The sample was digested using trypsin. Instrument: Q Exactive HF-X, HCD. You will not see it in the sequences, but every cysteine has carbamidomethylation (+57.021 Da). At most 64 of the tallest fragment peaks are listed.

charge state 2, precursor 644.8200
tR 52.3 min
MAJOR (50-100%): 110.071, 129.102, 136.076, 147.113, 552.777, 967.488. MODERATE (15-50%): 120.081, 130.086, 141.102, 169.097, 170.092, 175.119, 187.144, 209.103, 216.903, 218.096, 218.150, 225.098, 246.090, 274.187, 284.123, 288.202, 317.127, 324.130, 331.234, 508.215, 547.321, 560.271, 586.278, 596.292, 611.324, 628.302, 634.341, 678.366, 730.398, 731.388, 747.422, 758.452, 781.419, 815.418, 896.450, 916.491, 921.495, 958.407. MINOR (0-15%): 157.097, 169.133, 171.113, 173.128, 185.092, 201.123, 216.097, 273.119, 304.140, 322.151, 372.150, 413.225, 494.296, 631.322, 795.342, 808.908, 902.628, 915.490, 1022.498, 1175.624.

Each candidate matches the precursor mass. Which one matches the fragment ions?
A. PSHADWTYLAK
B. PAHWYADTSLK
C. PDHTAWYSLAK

The peptide is PSHADWTYLAK (A). The number of matched b and y ions is 14 for A, 4 for B and 5 for C.

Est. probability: 0.99
Ion assignments: y1 147.113, y2 218.150, y3 331.234, y4 494.296, y6 781.419, y7 896.450, y8 967.488, y9²⁺ 552.777, y10²⁺ 596.292, b2 185.092, b3 322.151, b5 508.215, b7 795.342, b8 958.407, y1-H2O 129.102, y1-NH3 130.086, y2-NH3 201.123, b3-H2O 304.140, a2 157.097, int(HA) 209.103, int(SH) 225.098, int(HAD) 324.130, H immonium 110.071, Y immonium 136.076